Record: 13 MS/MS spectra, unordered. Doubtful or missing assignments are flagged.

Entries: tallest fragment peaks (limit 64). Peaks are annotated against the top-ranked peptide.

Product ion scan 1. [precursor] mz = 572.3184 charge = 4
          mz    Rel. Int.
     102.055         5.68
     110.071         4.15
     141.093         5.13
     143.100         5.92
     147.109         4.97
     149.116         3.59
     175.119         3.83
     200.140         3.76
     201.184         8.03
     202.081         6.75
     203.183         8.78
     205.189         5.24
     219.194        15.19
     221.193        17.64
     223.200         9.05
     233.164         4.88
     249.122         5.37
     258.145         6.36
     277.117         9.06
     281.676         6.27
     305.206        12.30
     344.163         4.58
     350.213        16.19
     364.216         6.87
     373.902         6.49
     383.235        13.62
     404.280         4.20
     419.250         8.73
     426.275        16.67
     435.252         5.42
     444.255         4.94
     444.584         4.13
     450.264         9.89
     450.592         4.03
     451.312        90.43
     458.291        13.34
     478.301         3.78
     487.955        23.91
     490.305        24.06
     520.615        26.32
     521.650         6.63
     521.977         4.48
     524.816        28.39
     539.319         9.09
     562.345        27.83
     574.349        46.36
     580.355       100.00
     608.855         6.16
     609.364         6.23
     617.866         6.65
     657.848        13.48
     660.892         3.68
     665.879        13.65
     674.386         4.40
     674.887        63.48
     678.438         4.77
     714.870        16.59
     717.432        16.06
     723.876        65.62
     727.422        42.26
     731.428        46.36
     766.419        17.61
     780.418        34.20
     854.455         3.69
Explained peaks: 102.055: imm(E), 202.081: int. SN, 249.122: int. FE-28, 277.117: int. FE, 281.676: y2-18^2, 305.206: whole tag, 364.216: y3^2, 419.250: b1, 426.275: b2^2, 451.312: y1, 490.305: b3^2, 524.816: b4-98^2, 562.345: y2-18, 574.349: b5-98^2, 580.355: y2, 617.866: b6-98^2, 657.848: b6-18^2, 674.887: b7-98^2, 714.870: b7-18^2, 723.876: b7^2, 727.422: y3, 731.428: b8-98^2, 780.418: b8^2
Potential peptides:
- [iTRAQ8plex]-NK[iTRAQ8plex]QS[Phospho]VSNLFEK[iTRAQ8plex]: 0.98

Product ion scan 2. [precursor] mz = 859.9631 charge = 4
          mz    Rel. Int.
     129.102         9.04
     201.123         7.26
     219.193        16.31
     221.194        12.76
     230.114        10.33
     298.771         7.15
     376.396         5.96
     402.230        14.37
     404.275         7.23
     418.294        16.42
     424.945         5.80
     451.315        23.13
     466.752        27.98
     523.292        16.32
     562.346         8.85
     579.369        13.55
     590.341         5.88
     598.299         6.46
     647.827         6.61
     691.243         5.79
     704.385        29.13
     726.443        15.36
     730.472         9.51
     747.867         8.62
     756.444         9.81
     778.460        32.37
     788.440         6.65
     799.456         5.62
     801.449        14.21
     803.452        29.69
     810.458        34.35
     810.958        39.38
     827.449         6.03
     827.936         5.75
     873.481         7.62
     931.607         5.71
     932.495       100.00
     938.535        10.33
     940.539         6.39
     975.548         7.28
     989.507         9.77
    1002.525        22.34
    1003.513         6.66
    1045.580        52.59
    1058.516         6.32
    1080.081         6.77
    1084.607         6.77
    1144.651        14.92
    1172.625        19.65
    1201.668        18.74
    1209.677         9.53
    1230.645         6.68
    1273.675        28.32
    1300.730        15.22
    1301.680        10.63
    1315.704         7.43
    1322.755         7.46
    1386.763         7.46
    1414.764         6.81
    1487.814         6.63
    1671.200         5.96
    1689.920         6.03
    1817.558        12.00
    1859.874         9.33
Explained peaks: no ion series assigned
Potential peptides: unidentified

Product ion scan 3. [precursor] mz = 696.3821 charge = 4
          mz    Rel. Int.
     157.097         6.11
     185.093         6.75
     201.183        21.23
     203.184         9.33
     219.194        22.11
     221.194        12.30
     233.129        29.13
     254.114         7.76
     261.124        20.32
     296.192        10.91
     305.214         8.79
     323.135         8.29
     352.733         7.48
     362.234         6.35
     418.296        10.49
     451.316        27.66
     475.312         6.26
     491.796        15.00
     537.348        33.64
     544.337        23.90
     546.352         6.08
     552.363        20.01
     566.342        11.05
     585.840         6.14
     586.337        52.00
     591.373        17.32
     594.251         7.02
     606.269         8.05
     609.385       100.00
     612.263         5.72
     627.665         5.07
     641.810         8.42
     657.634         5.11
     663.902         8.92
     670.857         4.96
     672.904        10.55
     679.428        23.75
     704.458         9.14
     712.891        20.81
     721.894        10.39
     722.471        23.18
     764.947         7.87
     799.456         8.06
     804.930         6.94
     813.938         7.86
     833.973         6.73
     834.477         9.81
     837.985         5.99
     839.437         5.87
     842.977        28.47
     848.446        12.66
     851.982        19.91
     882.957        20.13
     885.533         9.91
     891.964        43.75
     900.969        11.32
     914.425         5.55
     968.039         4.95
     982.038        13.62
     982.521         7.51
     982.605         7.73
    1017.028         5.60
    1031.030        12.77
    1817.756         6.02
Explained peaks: 157.097: int. PS-28, 185.093: int. PS, 233.129: int. PY-28, 261.124: int. PY, 296.192: y3-18^2, 305.214: whole tag, 352.733: y4-18^2, 362.234: b1, 451.316: y1, 475.312: b2, 491.796: y6^2, 537.348: b5-98^2, 544.337: b3-98, 552.363: y2, 586.337: b5^2, 591.373: y3-18, 609.385: y3, 672.904: b8-98^2, 704.458: y4-18, 712.891: b8-18^2, 721.894: b8^2, 722.471: y4, 764.947: b10-98^2, 804.930: b10-18^2, 813.938: b10^2, 848.446: b11-18^2, 851.982: b12-98^2, 885.533: y5, 891.964: b12-18^2, 900.969: b12^2, 982.038: b14-98^2, 1031.030: b14^2
Potential peptides:
- [iTRAQ8plex]-GIS[Phospho]PK[iTRAQ8plex]PSSPSSSPYLGTK[iTRAQ8plex]: 0.98

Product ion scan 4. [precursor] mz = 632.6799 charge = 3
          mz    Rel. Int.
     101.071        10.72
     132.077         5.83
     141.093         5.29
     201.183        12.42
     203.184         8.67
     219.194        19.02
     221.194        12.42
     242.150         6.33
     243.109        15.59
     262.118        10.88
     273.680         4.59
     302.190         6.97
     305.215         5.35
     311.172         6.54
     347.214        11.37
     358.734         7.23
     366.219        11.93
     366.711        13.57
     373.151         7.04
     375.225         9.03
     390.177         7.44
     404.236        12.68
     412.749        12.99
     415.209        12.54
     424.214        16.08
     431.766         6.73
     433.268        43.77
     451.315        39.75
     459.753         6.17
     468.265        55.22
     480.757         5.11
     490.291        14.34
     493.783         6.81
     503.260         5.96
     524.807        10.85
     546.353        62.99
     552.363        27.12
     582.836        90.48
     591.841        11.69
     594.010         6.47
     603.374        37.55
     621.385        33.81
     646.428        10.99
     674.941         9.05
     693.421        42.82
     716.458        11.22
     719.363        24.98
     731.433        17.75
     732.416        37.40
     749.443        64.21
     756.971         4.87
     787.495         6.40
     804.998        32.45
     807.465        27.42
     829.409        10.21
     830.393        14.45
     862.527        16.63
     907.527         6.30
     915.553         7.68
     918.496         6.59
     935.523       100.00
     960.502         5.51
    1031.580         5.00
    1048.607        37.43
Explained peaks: no ion series assigned
Potential peptides: no peptide assigned

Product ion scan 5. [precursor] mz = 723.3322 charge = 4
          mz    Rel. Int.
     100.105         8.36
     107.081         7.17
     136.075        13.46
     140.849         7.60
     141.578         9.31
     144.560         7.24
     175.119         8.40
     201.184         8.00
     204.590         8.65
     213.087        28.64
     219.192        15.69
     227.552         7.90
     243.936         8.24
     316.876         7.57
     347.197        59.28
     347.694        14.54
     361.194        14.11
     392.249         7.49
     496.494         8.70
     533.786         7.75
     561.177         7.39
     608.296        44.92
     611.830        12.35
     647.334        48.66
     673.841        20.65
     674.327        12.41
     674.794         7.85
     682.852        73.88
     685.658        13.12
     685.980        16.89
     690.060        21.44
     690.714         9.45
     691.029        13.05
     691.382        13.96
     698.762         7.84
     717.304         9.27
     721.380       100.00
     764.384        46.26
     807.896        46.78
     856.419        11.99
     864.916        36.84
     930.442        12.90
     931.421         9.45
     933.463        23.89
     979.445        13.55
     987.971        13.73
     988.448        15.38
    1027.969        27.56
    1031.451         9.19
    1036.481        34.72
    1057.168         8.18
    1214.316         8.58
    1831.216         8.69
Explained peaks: 136.075: imm(Y), 175.119: y1, 213.087: int. PD, 392.249: b1, 608.296: b3-98, 611.830: y7^2, 647.334: y8^2, 673.841: y9-18^2, 674.327: y9-17^2, 682.852: y9^2, 721.380: b4-98, 764.384: y10^2, 807.896: y11^2, 856.419: y12-17^2, 864.916: y12^2, 930.442: y13^2, 933.463: b6-98, 979.445: y14-17^2, 987.971: y14^2, 1027.969: y15-17^2, 1031.451: b6, 1036.481: y15^2
Potential peptides:
- [iTRAQ8plex]-SM[Oxidation]S[Phospho]LPDMNSYAAQQEDDK[iTRAQ8plex]R: 0.80
- [iTRAQ8plex]-S[Phospho]M[Oxidation]SLPDMNSYAAQQEDDK[iTRAQ8plex]R: 0.15
These differ only in where the modification sits.

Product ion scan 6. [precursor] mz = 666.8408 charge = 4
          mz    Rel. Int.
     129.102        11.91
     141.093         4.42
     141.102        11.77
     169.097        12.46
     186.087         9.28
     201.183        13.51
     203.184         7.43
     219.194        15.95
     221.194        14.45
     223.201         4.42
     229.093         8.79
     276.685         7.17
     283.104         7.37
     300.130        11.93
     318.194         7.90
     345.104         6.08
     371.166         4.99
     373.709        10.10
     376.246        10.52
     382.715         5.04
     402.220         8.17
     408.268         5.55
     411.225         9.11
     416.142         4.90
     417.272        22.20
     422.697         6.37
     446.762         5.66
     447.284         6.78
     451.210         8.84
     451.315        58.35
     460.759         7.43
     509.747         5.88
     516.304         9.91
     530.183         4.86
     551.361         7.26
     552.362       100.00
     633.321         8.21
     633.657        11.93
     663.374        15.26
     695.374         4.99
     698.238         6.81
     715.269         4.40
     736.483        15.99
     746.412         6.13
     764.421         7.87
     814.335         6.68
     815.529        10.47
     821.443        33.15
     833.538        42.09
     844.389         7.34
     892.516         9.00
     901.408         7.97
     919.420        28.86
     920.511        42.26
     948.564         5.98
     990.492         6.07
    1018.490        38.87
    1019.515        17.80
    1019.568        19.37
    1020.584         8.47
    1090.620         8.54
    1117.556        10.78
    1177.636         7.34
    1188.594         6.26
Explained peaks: 141.102: int. PA-28, 169.097: int. PA, 186.087: int. AN, 229.093: int. NN, 276.685: y2^2, 300.130: int. ANN, 345.104: int. NDD, 371.166: int. ANNA, 376.246: b1, 408.268: y5-18^2, 416.142: int. ANDD, 417.272: y5^2, 447.284: b2, 451.315: y1, 516.304: b3-98, 552.362: y2, 663.374: b4-98, 736.483: y4, 764.421: b5-98, 815.529: y5-18, 821.443: b6-98, 833.538: y5, 844.389: b5-18, 901.408: b6-18, 919.420: b6, 920.511: b7-98, 948.564: y6, 990.492: a7, 1018.490: b7, 1019.568: b8-98, 1020.584: b8-98 13C, 1090.620: b9-98, 1117.556: b8, 1177.636: y8, 1188.594: b9
Potential peptides:
- [iTRAQ8plex]-AAS[Phospho]FTGVVANNANDDPALTK[iTRAQ8plex]: 0.99

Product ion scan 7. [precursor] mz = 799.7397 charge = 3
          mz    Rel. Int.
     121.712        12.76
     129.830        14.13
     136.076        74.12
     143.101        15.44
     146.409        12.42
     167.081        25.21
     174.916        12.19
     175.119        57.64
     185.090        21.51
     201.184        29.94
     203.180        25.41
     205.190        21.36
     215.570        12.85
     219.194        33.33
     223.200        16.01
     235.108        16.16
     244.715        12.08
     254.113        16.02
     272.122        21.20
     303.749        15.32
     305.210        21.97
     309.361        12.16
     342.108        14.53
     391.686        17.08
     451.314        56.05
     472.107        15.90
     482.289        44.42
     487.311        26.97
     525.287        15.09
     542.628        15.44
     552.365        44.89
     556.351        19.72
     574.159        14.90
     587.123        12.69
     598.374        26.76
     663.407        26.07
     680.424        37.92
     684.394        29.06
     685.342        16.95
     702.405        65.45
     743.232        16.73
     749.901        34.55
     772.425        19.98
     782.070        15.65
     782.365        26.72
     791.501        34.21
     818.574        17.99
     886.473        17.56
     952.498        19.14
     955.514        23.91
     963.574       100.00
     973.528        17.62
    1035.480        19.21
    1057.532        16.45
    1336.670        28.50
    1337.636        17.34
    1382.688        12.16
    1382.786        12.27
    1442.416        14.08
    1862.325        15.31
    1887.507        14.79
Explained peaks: 136.076: imm(Y), 254.113: int. PSS-18, 272.122: int. PSS, 305.210: whole tag, 451.314: y1, 482.289: y6^2, 487.311: b2-98, 552.365: y2, 663.407: y3-17, 680.424: y3, 702.405: b4-98, 782.365: b4-18, 886.473: b6-98, 963.574: y6, 973.528: b7-98, 1336.670: b10-98
Potential peptides:
- [iTRAQ8plex]-S[Phospho]ISQPSSYAEPSVQTK[iTRAQ8plex]: 0.65
- [iTRAQ8plex]-SIS[Phospho]QPSSYAEPSVQTK[iTRAQ8plex]: 0.30
These differ only in where the modification sits.

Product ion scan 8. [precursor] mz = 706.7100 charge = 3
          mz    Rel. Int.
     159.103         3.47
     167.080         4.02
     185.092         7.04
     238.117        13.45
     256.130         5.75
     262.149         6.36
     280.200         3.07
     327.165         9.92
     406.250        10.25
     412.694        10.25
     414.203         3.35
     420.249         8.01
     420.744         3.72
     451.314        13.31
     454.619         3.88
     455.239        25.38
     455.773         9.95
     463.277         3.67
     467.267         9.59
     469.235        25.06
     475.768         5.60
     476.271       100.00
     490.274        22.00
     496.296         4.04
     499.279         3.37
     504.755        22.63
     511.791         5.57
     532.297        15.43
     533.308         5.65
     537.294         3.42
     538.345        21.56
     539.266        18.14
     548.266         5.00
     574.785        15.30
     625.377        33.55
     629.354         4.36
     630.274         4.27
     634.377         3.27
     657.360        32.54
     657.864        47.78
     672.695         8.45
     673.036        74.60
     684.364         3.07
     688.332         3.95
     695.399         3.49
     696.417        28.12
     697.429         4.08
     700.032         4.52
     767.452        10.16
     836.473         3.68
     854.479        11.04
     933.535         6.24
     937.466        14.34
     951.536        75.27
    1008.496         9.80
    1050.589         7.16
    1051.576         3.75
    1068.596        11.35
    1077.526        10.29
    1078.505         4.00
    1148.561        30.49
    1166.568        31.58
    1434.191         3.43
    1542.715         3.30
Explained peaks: 167.080: int. PS-18, 185.092: int. PS, 238.117: int. SAP-18, 256.130: int. SAP, 327.165: int. ASAP, 451.314: y1, 463.277: b2, 467.267: y7-18^2, 476.271: y7^2, 511.791: y8^2, 532.297: b3-98, 533.308: b3-98 13C, 537.294: int. PPIASA, 538.345: y2, 625.377: y3, 629.354: b4-98, 630.274: b3, 696.417: y4, 697.429: y4 13C, 767.452: y5, 836.473: y6-18, 854.479: y6, 933.535: y7-18, 937.466: b6, 951.536: y7, 1008.496: b7, 1068.596: b9-98, 1077.526: b8-18, 1148.561: b9-18, 1166.568: b9
Potential peptides:
- [iTRAQ8plex]-SAS[Phospho]PPIASAPSAASSK[iTRAQ8plex] selected as M+1: 0.98

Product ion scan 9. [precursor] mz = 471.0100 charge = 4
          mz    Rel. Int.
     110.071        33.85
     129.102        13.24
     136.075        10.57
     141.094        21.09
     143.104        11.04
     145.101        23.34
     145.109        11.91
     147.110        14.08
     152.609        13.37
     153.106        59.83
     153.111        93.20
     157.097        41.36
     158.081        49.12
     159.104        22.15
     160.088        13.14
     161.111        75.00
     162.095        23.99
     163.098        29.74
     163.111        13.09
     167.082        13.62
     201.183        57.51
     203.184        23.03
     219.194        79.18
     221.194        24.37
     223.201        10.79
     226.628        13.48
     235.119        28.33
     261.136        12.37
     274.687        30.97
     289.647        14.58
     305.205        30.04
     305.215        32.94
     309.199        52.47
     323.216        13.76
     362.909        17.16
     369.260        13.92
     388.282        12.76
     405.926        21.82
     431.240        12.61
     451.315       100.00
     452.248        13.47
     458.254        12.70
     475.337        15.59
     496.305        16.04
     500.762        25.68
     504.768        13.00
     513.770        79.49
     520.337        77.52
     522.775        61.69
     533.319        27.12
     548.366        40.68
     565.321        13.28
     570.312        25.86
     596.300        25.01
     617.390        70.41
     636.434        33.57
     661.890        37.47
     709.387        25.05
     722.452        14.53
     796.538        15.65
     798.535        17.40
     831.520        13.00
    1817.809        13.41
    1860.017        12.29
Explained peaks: no ion series assigned
Potential peptides: no confident match

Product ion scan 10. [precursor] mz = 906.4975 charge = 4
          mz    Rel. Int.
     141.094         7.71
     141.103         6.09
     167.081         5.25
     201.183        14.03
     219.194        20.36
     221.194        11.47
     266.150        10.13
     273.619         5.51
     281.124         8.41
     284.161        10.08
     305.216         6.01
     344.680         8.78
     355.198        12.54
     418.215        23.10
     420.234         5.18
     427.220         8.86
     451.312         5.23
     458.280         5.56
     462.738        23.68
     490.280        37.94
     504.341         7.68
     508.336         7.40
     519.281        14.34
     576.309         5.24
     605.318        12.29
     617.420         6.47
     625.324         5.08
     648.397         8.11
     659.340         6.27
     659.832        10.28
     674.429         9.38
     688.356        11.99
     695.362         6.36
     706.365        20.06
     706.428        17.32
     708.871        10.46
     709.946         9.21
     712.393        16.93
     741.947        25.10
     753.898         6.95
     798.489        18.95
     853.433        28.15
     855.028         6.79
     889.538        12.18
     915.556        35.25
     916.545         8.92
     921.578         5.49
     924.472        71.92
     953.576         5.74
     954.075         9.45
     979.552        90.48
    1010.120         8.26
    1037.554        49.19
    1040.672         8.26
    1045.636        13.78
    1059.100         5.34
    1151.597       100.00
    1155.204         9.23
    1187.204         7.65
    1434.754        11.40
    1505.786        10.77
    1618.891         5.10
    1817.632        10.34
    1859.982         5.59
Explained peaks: 266.150: int. PSV-18, 284.161: int. PSV, 305.216: whole tag, 355.198: int. PSVA, 420.234: b1, 451.312: y1, 458.280: y7-64^2, 490.280: y7^2, 504.341: int. AK[iTRAQ8plex], 508.336: y2, 605.318: b3, 617.420: int. LAK[iTRAQ8plex], 648.397: y4-64, 674.429: y8-64^2, 688.356: b4-18, 695.362: y4-17, 706.365: b4, 706.428: y8^2, 709.946: y9-64^2, 712.393: y4, 741.947: y9^2, 798.489: y10^2, 853.433: b5, 855.028: y11^2, 889.538: y12-98^2, 915.556: y7-64, 916.545: y7-64 13C, 924.472: b6, 953.576: y13-98^2, 954.075: y13-98^2 13C, 979.552: y7, 1010.120: y14-98^2, 1037.554: b7, 1045.636: y15-98^2, 1059.100: y14^2, 1151.597: b8, 1187.204: y18-98^2, 1434.754: b11, 1505.786: b12
Potential peptides:
- [iTRAQ8plex]-DNATFALNPSVALQS[Phospho]LLAK[iTRAQ8plex]PGIGM[Oxidation]GK[iTRAQ8plex] selected as M+1: 0.99

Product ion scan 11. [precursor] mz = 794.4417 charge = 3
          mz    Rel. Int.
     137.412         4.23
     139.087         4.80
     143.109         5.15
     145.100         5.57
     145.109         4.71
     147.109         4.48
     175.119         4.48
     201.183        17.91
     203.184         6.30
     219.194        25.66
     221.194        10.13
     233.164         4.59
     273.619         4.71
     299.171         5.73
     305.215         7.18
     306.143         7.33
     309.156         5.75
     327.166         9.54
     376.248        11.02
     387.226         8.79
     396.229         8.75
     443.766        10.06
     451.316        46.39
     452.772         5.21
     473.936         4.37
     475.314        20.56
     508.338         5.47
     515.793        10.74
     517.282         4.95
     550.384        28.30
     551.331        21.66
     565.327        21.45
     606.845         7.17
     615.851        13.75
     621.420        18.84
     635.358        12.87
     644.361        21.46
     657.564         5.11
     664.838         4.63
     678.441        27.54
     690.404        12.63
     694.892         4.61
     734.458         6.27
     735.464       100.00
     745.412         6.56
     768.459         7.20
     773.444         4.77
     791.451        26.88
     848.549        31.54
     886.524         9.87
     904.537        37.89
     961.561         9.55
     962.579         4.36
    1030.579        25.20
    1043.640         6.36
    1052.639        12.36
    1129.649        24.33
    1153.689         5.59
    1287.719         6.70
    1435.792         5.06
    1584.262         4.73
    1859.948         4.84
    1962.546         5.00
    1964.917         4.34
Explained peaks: 299.171: int. LGGA, 305.215: whole tag, 306.143: int. TGF, 376.248: b1, 451.316: y1, 475.314: b2, 550.384: y2, 621.420: y3, 678.441: y4, 690.404: b4, 735.464: y5, 773.444: b5-18, 791.451: b5, 848.549: y6, 886.524: b6-18, 904.537: b6, 961.561: b7, 962.579: b7 13C, 1030.579: b8-98, 1052.639: y8, 1129.649: b9-98, 1153.689: y9, 1287.719: b11-98
Potential peptides:
- [iTRAQ8plex]-AVSQTIGS[Phospho]VTGFLGGAVK[iTRAQ8plex] selected as M+1: 0.99

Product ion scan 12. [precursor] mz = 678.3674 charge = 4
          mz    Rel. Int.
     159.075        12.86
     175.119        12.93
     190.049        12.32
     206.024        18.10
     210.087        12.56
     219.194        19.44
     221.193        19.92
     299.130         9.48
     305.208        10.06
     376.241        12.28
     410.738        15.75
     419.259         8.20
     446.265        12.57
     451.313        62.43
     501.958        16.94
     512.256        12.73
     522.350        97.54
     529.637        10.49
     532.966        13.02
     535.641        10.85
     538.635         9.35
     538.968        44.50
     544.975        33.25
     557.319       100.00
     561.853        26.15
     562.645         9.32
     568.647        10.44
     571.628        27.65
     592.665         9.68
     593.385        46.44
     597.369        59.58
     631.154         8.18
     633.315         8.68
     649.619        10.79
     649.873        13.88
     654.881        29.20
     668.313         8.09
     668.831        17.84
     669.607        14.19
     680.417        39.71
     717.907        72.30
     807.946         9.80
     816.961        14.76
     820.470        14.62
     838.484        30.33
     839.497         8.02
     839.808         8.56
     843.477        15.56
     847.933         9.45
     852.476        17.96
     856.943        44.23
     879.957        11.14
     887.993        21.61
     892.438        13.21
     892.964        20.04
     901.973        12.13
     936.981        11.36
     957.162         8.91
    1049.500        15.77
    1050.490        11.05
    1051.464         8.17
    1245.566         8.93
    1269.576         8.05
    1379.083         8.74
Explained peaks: no ion series assigned
Potential peptides: none found

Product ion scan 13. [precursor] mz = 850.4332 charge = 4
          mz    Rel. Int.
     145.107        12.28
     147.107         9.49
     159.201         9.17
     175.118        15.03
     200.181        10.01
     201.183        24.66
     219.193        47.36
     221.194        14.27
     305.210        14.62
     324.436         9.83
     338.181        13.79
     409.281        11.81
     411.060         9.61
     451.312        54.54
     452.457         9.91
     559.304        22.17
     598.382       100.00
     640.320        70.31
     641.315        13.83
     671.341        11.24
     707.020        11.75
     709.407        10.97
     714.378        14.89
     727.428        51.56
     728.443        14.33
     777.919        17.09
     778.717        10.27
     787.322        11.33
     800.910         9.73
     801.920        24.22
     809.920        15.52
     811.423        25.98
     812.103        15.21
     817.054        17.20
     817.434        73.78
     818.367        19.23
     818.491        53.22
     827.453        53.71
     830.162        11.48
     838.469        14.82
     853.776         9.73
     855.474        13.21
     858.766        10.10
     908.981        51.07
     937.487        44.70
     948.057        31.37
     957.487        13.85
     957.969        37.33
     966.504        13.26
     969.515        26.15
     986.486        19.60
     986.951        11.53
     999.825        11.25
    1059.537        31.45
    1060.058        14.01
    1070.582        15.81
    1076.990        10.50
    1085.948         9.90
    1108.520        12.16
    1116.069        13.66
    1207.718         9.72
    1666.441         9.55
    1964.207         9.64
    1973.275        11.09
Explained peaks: 305.210: whole tag, 451.312: y1, 598.382: y2, 640.320: b3, 641.315: b3 13C, 709.407: y3-18, 714.378: y9^2, 727.428: y3, 728.443: y3 13C, 777.919: b9-98^2, 818.367: b9-17^2, 827.453: b10-98^2, 838.469: y4-17, 855.474: y4, 908.981: b11-98^2, 937.487: b12-98^2, 957.969: b11^2, 966.504: b6, 969.515: y5, 986.486: b12^2, 1059.537: b14-98^2, 1070.582: y6, 1108.520: b14^2, 1116.069: b15-98^2
Potential peptides:
- [iTRAQ8plex]-GYDPQTSK[iTRAQ8plex]S[Phospho]VYGPM[Oxidation]LTNQEFK[iTRAQ8plex]: 0.45
- [iTRAQ8plex]-GYDPQTS[Phospho]K[iTRAQ8plex]SVYGPM[Oxidation]LTNQEFK[iTRAQ8plex]: 0.40
- [iTRAQ8plex]-GYDPQT[Phospho]SK[iTRAQ8plex]SVYGPM[Oxidation]LTNQEFK[iTRAQ8plex]: 0.10
These differ only in where the modification sits.

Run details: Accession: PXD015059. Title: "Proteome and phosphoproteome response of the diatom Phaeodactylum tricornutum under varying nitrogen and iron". Species sampled: Phaeodactylum tricornutum. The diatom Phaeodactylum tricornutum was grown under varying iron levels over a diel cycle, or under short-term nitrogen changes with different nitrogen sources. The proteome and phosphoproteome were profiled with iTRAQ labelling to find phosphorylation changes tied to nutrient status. Acquisition was done on LTQ Orbitrap Velos.